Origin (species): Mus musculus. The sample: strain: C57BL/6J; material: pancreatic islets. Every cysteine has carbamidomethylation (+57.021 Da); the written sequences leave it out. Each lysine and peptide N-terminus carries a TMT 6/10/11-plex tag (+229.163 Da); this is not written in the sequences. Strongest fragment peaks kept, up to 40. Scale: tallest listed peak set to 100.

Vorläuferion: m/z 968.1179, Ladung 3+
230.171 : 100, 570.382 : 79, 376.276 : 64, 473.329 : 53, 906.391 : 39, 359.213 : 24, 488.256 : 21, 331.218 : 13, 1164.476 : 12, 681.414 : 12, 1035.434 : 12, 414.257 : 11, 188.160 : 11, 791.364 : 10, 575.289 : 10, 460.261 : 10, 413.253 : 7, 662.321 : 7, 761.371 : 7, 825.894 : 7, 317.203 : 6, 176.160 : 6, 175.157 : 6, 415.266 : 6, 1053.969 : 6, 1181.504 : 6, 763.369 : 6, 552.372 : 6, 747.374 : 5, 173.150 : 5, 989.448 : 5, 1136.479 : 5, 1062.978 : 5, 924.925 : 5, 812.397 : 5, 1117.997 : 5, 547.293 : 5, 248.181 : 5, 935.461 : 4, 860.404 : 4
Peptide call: EESSEDEEKES[+79.9663]EEEQPPK [0.99]
Formula: C109[13C]12H192N24[15N]3O52P
Error: +2.0 ppm
Intensity explained: 86%
Bonds covered: 13 of 17
Taxon: Mus musculus
Order not fixed by the main ion series: S11-Q15
Peak assignments:
376.276	y1 +K
473.329	y2 +P
570.382	y3 +P
359.213	b1 +E
488.256	b2 +E
575.289	b3 +S
662.321	b4 +S
791.364	b5 +E
906.391	b6 +D
1035.434	b7 +E
1164.476	b8 +E
761.371	b9^2+ +K
825.894	b10^2+ +E
552.372	y3-H2O
681.414	y4-NH3
860.404	b11-H3PO4^2+
924.925	b12-H3PO4^2+
989.448	b13-H3PO4^2+
1053.969	b14-H3PO4^2+
1117.997	b15-H3PO4^2+
331.218	a1
460.261	a2
547.293	a3
763.369	a5
1136.479	a8
935.461	parent-H3PO4^3+
230.171	intact tag